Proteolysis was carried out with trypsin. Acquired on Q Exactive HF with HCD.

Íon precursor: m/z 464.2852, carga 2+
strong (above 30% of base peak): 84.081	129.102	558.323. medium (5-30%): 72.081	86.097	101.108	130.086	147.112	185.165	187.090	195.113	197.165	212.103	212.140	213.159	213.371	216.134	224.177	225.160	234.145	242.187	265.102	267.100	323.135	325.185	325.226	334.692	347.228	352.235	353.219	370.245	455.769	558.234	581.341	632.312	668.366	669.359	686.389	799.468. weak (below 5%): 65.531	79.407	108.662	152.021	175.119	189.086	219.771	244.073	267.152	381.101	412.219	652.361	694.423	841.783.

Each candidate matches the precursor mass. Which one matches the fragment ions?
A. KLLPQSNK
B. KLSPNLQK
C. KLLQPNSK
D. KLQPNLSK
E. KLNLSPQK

D. Matched b and y ions stand at 4 for A, 4 for B, 6 for C, 10 for D and 4 for E.

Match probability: 99%
Assignments: 84.081 imm(K-NH3); 86.097 imm(L/I); 101.108 a1; 129.102 y1-H2O; 130.086 y1-NH3; 147.112 y1; 212.103 PN internal; 216.134 y2-H2O; 224.177 b2-H2O; 225.160 b2-NH3; 234.145 y2; 242.187 b2; 325.185 PNL internal; 334.692 y6-H2O++; 347.228 y3; 352.235 b3-H2O; 353.219 b3-NH3; 370.245 b3; 412.219 PNLS internal; 455.769 p-NH3++; 558.323 y5; 581.341 b5; 668.366 y6-H2O; 669.359 y6-NH3; 686.389 y6; 694.423 b6; 799.468 y7